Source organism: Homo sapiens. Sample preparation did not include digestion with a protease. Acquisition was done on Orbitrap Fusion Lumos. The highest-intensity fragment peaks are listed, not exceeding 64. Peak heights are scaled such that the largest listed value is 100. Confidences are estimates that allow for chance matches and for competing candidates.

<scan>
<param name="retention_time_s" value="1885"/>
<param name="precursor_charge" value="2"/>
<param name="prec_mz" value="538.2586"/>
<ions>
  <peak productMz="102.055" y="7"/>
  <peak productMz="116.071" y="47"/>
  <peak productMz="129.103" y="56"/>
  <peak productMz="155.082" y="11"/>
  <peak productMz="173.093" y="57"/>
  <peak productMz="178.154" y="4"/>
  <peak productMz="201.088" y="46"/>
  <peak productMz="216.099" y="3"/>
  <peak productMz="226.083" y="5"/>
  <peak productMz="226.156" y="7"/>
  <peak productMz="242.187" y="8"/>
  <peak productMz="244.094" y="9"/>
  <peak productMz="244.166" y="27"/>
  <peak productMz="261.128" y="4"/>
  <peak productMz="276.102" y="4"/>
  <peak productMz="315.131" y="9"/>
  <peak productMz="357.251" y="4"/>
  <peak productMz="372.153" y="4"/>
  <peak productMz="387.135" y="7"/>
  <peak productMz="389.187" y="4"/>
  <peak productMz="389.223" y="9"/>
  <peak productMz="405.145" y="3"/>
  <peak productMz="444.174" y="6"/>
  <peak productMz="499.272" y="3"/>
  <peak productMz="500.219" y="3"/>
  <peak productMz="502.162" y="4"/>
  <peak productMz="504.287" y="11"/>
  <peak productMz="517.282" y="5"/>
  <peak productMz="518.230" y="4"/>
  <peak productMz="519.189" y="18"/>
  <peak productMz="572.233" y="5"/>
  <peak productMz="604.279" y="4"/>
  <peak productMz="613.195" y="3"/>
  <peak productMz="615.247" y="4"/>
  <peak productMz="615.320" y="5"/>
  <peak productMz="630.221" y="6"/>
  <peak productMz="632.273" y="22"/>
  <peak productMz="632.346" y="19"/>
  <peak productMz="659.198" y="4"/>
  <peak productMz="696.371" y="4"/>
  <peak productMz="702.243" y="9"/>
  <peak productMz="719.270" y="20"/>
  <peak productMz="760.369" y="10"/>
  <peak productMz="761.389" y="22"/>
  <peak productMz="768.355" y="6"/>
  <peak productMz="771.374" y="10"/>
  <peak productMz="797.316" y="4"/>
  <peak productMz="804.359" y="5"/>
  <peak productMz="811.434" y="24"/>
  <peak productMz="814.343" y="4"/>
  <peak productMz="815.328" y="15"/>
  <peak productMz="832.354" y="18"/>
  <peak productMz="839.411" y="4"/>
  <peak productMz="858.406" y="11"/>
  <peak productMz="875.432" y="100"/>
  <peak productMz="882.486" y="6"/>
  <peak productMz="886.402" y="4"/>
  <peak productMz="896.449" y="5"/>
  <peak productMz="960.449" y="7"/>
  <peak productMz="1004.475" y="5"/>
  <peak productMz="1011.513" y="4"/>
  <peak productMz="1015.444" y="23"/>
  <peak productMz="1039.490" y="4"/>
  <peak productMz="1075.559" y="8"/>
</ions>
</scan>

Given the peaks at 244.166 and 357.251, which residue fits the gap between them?
Measured gap 113.085 versus residue mass 113.084: a match to leucine or isoleucine (L/I).

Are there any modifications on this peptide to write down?
Modified: yes (oxidation on M6).

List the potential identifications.
AENEQM(ox)LKP
ID confidence: 99%

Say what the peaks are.
102.055 [E immonium], 116.071 [y1], 173.093 [a2], 201.088 [b2], 216.099 [int. EN-CO], 226.083 [int. EN-H2O], 226.156 [y2-H2O], 242.187 [int. LK], 244.094 [int. EN], 244.166 [y2], 261.128 [int. M(ox)L], 276.102 [int. QM(ox)], 315.131 [b3], 357.251 [y3], 372.153 [int. NEQ], 387.135 [int. EQM(ox)-H2O], 389.187 [int. QM(ox)L], 389.223 [int. M(ox)LK], 405.145 [int. EQM(ox)], 444.174 [b4], 504.287 [y4], 517.282 [int. QM(ox)LK], 518.230 [int. EQM(ox)L], 519.189 [int. NEQM(ox)], 572.233 [b5], 615.320 [y5-NH3], 632.346 [y5], 702.243 [b6-NH3], 719.270 [b6], 761.389 [y6], 768.355 [b7-CH4SO], 804.359 [a7], 811.434 [y7-CH4SO], 814.343 [b7-H2O], 815.328 [b7-NH3], 832.354 [b7], 858.406 [y7-NH3], 875.432 [y7], 896.449 [b8-CH4SO], 960.449 [b8], 1004.475 [y8]

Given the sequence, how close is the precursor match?
From the calculated m/z, 538.2581, an error of +1.0 ppm follows.

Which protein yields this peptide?
Transformation/transcription domain-associated protein (TRRAP, Q9Y4A5), residues 726 to 734.